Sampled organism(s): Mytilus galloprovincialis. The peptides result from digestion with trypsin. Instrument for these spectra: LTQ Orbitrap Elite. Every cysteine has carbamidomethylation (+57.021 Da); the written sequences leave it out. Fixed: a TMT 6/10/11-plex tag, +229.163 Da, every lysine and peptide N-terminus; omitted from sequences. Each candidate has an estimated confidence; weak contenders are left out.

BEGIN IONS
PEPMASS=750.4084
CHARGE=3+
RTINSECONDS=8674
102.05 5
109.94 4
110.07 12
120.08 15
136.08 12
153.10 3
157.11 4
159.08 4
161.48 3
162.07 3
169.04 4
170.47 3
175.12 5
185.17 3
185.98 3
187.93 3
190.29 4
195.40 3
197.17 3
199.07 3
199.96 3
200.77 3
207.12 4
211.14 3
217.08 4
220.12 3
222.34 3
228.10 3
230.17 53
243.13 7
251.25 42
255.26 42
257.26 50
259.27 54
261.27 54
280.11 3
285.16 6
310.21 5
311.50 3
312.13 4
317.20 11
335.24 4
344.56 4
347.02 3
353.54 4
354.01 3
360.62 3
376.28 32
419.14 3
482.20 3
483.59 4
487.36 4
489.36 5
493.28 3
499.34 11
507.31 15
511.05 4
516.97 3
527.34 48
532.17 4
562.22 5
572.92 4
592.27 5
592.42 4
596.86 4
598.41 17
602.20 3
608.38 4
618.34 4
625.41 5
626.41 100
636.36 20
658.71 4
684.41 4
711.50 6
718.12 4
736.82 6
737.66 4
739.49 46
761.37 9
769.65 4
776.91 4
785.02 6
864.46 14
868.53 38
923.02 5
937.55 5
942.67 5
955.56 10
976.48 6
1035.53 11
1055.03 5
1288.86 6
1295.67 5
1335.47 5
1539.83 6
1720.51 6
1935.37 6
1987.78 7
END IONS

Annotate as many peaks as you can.
376.28 -> y1 +K | 507.31 -> y2 +M | 636.36 -> y3 +E | 864.46 -> y5 +ID | 1035.53 -> y7 +GN | 317.20 -> b1 +S | 527.34 -> b3 +PI | 626.41 -> b4 +V | 739.49 -> b5 +L | 868.53 -> b6 +E | 955.56 -> b7 +S | 618.34 -> y3-H2O | 937.55 -> b7-H2O | 499.34 -> a3 | 598.41 -> a4 | 711.50 -> a5 | 285.16 -> internal GNI | 310.21 -> internal PIV | 102.05 -> immonium E | 230.17 -> cleaved tag

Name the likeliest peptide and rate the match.
SPIVLESTGTGNIDEMK
Confidence: confident, 99%

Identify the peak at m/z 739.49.
The signal at m/z 739.49 corresponds to b5, namely the first 5 residues (SPIVL), charge 1+.

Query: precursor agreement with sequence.
The calculated m/z is 750.4082, so the error is +0.3 ppm.